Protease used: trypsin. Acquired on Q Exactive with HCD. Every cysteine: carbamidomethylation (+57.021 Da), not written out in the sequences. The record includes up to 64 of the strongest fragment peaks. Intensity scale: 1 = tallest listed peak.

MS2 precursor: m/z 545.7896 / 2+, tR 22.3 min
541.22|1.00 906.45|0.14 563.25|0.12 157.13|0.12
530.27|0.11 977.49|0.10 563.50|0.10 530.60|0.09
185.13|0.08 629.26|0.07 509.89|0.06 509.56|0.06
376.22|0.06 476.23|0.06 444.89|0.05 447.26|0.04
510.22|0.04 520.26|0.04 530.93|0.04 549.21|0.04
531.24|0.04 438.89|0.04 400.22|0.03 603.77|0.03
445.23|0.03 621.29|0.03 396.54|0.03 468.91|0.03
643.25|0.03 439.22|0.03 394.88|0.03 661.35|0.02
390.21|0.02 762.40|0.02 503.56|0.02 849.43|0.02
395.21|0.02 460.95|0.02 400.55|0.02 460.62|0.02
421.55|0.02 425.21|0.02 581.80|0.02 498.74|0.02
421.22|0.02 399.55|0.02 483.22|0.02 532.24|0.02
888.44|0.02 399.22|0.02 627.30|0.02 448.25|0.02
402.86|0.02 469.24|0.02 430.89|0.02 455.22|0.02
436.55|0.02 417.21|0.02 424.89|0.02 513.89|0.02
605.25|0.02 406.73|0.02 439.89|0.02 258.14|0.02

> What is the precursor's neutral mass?
Take the m/z, subtract 1.00728, multiply what remains by 2, and you get 1089.565 Da.

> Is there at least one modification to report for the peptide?
The answer is no.

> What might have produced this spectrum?
IAGSTDVATQK 0.99

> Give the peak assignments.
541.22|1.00 [?] 906.45|0.14 [y9] 563.25|0.12 [?] 157.13|0.12 [a2]
530.27|0.11 [?] 977.49|0.10 [y10] 563.50|0.10 [?] 530.60|0.09 [?]
185.13|0.08 [b2] 629.26|0.07 [?] 509.89|0.06 [?] 509.56|0.06 [?]
376.22|0.06 [y3] 476.23|0.06 [?] 444.89|0.05 [?] 447.26|0.04 [y4]
510.22|0.04 [?] 520.26|0.04 [?] 530.93|0.04 [?] 549.21|0.04 [?]
531.24|0.04 [?] 438.89|0.04 [?] 400.22|0.03 [?] 603.77|0.03 [?]
445.23|0.03 [?] 621.29|0.03 [?] 396.54|0.03 [?] 468.91|0.03 [?]
643.25|0.03 [?] 439.22|0.03 [?] 394.88|0.03 [?] 661.35|0.02 [y6]
390.21|0.02 [?] 762.40|0.02 [y7] 503.56|0.02 [?] 849.43|0.02 [y8]
395.21|0.02 [?] 460.95|0.02 [?] 400.55|0.02 [?] 460.62|0.02 [?]
421.55|0.02 [?] 425.21|0.02 [y8^2] 581.80|0.02 [?] 498.74|0.02 [?]
421.22|0.02 [?] 399.55|0.02 [?] 483.22|0.02 [?] 532.24|0.02 [?]
888.44|0.02 [y9-18] 399.22|0.02 [?] 627.30|0.02 [?] 448.25|0.02 [?]
402.86|0.02 [?] 469.24|0.02 [?] 430.89|0.02 [?] 455.22|0.02 [?]
436.55|0.02 [?] 417.21|0.02 [?] 424.89|0.02 [?] 513.89|0.02 [?]
605.25|0.02 [?] 406.73|0.02 [?] 439.89|0.02 [?] 258.14|0.02 [y2-17]

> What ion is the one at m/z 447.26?
m/z 447.26: y4, the last 4 residues (ATQK), charge 1+.

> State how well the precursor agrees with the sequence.
That is an error of -1.8 ppm, since the calculated m/z is 545.7906.

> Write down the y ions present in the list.
y3, y4, y6, y7, y8, y9 and y10.